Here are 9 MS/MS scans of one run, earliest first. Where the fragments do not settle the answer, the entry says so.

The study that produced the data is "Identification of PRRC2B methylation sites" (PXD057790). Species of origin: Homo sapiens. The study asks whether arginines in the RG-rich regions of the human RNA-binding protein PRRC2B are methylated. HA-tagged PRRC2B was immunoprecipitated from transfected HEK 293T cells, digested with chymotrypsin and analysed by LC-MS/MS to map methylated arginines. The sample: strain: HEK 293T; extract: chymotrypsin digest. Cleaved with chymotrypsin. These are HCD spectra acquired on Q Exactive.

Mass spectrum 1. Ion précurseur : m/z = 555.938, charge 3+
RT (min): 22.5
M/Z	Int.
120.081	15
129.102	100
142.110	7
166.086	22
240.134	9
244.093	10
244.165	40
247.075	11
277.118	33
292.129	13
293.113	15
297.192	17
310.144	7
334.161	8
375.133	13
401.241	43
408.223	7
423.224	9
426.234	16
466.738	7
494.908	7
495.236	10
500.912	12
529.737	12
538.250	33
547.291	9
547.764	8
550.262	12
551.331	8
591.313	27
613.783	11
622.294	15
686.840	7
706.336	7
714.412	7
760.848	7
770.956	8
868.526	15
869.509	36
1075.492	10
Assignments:
mz,ion
166.086,y1+ +F
423.224,y3+ +KE
591.313,y5+ +PA
706.336,y6+ +D
334.161,b6++
1075.492,b10+
538.250,b10++
622.294,b12++ +PA
277.118,y2-H2O+
760.848,y14-NH3++
240.134,b2-NH3+
120.081,b2-H2O++
529.737,b10-NH3++
613.783,b12-NH3++
550.262,prec-NH3+++
297.192,int(PAK)
426.234,int(PAKE)
Best match: KQDTHGVGHDPAKEF (probable, 90%)
Theoretical neutral mass: 1664.7907 Da

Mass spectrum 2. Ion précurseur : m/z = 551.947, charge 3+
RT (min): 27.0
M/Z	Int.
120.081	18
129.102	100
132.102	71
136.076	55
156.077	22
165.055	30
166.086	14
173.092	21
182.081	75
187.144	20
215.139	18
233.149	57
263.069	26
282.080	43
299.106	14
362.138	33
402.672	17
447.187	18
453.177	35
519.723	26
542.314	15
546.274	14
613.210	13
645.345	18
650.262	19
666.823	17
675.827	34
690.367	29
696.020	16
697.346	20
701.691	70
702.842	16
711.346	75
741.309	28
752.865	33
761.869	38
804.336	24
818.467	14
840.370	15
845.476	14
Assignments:
mz,ion
132.102,y1+ +L
233.149,y2+ +T
675.827,b12++
711.346,b13++ +A
761.869,b14++ +T
215.139,y2-H2O+
666.823,b12-H2O++
752.865,b14-H2O++
173.092,a2+
546.274,prec-NH3+++
120.081,imm F
Best match: EAMRKGKFSEGEATL (possible, 60%)

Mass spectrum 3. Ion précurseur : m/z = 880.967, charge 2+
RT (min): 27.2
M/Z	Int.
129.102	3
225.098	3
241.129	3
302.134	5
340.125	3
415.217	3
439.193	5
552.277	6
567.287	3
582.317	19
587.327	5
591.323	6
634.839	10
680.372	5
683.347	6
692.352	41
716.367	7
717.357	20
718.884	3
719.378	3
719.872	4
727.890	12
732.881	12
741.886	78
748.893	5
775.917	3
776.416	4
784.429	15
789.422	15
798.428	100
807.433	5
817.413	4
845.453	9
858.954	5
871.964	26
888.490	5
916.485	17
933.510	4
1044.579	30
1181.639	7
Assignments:
mz,ion
717.357,y6+
845.453,y7+ +K
587.327,b5+
716.367,b6+ +E
817.413,b7+ +T
916.485,b8+ +V
1044.579,b9+ +K
1181.639,b10+ +H
591.323,b10++
634.839,b11++ +S
692.352,b12++ +D
741.886,b13++ +V
798.428,b14++ +L
241.129,b2-NH3+
582.317,b10-H2O++
683.347,b12-H2O++
732.881,b13-H2O++
789.422,b14-H2O++
888.490,a8+
871.964,prec-H2O++
225.098,int(HS)
302.134,int(SDV)
340.125,int(HSD)
415.217,int(SDVL)
439.193,int(HSDV)
Best match: TRSNKETVKHSDVLF (confident, 99%)
Theoretical neutral mass: 1759.9217 Da

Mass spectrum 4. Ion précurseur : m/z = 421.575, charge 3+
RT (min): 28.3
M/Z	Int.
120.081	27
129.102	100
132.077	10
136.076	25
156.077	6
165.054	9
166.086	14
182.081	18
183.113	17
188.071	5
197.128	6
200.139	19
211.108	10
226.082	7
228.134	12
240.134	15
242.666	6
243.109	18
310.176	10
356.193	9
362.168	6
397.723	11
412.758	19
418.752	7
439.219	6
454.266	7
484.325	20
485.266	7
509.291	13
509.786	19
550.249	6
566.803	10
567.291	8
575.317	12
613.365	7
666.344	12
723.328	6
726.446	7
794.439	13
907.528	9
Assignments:
mz,ion
182.081,y1+ +Y
310.176,y2+ +K
439.219,y3+ +E
666.344,y5+ +VQ
794.439,y6+ +K
397.723,y6++
907.528,y7+ +I
454.266,y7++
575.317,y9++ +NQ
228.134,b2+ +LN
356.193,b3+ +Q
550.249,y4-NH3+
509.291,y8-H2O++
509.786,y8-NH3++
566.803,y9-NH3++
211.108,b2-NH3+
200.139,a2+
243.109,int(NQ)
136.076,imm Y
Best match: LNQIKVQEKY (confident, 99%)
Theoretical neutral mass: 1261.7030 Da

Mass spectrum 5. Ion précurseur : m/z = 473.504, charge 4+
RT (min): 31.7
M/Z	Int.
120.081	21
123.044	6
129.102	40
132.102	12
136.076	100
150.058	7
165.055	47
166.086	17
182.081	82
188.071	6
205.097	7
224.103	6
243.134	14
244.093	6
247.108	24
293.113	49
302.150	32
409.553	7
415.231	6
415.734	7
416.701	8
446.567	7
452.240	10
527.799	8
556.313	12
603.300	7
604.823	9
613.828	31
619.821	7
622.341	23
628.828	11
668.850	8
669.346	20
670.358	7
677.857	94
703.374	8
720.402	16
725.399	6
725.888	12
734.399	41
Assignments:
mz,ion
182.081,y1+ +Y
556.313,b10++
613.828,b11++ +D
409.553,b11+++
677.857,b12++ +Q
452.240,b12+++
734.399,b13++ +I
293.113,y2-H2O+
604.823,b11-H2O++
668.850,b12-H2O++
669.346,b12-NH3++
725.399,b13-H2O++
725.888,b13-NH3++
243.134,int(LE)
244.093,int(DQ)
136.076,imm Y
Best match: KRLEQKGAEADQIIEY (probable, 90%)
Theoretical neutral mass: 1889.9847 Da

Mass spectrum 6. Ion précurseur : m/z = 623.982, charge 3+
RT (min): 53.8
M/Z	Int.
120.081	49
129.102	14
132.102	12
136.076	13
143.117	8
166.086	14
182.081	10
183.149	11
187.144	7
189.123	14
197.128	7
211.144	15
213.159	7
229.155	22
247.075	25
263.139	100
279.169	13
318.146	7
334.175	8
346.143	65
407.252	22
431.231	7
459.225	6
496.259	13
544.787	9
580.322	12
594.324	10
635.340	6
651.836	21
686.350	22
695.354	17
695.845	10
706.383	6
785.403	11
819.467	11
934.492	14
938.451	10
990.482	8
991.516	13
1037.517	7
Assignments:
mz,ion
166.086,y1+ +F
263.139,y2+ +P
334.175,y3+ +A
407.252,b3+ +RLH
635.340,b5+ +PM
706.383,b6+ +A
819.467,b7+ +I
934.492,b8+ +D
991.516,b9+ +G
496.259,b9++
544.787,b10++ +P
594.324,b11++ +V
651.836,b12++ +D
695.354,b13++ +S
686.350,b13-H2O++
197.128,int(PV)
120.081,imm F
Best match: RLHPMAIDGPVDSFAPF (confident, 99%)
Theoretical neutral mass: 1868.9243 Da

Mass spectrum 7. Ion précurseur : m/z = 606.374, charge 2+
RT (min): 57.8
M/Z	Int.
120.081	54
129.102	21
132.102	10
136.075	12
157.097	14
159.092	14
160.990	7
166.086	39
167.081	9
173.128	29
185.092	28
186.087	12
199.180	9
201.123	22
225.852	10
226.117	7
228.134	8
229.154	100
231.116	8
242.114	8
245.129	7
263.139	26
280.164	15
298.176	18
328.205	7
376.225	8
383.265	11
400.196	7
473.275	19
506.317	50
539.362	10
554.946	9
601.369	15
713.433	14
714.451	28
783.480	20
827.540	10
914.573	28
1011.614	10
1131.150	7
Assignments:
mz,ion
132.102,y1+ +L
229.154,y2+ +P
376.225,y3+ +F
473.275,y4+ +P
601.369,y5+ +K
714.451,y6+ +L
827.540,y7+ +I
914.573,y8+ +S
1011.614,y9+ +P
506.317,y9++
201.123,b2+ +LS
298.176,b3+ +P
280.164,b3-H2O+
173.128,a2+
157.097,int(SP-CO)
167.081,int(SP-H2O)
185.092,int(SP)
245.129,int(PF)
120.081,imm F
Best match: LSPSILKPFPL (confident, 99%)
Theoretical neutral mass: 1210.7325 Da

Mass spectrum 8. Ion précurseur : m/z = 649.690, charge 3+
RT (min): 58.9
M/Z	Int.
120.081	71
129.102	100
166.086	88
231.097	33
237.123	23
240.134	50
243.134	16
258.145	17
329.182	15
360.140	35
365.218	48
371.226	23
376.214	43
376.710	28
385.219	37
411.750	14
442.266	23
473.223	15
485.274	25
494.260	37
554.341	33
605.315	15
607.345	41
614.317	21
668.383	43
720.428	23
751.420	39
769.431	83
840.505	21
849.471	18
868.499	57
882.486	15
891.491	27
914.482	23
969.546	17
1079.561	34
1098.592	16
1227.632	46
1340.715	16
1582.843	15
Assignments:
mz,ion
166.086,y1+ +F
237.123,y2+ +A
365.218,y3+ +K
494.260,y4+ +E
607.345,y5+ +L
720.428,y6+ +I
849.471,y7+ +E
1079.561,y9+ +TE
554.341,b5+
668.383,b6+ +N
769.431,b7+ +T
385.219,b7++
868.499,b8+ +V
969.546,b9+ +T
485.274,b9++
1098.592,b10+ +E
1227.632,b11+ +E
614.317,b11++
1340.715,b12+ +I
1582.843,b14+ +LE
891.491,b16++ +KA
120.081,b2-NH3++
751.420,b7-H2O+
376.214,b7-H2O++
376.710,b7-NH3++
605.315,b11-H2O++
882.486,b16-H2O++
840.505,a8+
231.097,int(TE)
240.134,int(EK-H2O)
243.134,int(EI)
258.145,int(EK)
329.182,int(EKA)
360.140,int(TEE)
371.226,int(LEK)
442.266,int(LEKA)
473.223,int(TEEI)
Best match: VRNLANTVTEEILEKAF (confident, 99%)
Theoretical neutral mass: 1946.0473 Da

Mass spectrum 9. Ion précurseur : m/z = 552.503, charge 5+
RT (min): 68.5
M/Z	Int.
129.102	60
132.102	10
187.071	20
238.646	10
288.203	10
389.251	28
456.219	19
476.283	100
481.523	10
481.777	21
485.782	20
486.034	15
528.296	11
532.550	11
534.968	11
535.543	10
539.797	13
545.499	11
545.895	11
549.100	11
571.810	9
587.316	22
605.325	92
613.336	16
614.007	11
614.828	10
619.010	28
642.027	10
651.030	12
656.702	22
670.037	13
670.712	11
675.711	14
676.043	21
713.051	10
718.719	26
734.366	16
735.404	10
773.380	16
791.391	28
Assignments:
mz,ion
132.102,y1+ +L
288.203,y2+ +R
389.251,y3+ +T
476.283,y4+ +S
238.646,y4++
605.325,y5+ +E
734.366,y6+ +E
791.391,y7+ +G
614.828,b10++
619.010,b15+++
656.702,b16+++ +L
675.711,b17+++ +G
718.719,b18+++ +E
587.316,y5-H2O+
773.380,y7-H2O+
549.100,prec-NH3^5
187.071,int(GE)
676.043,b17+++ isotope
Best match: KVEDKEKELEKIKQELGEESTRL (probable, 90%)
Theoretical neutral mass: 2757.4760 Da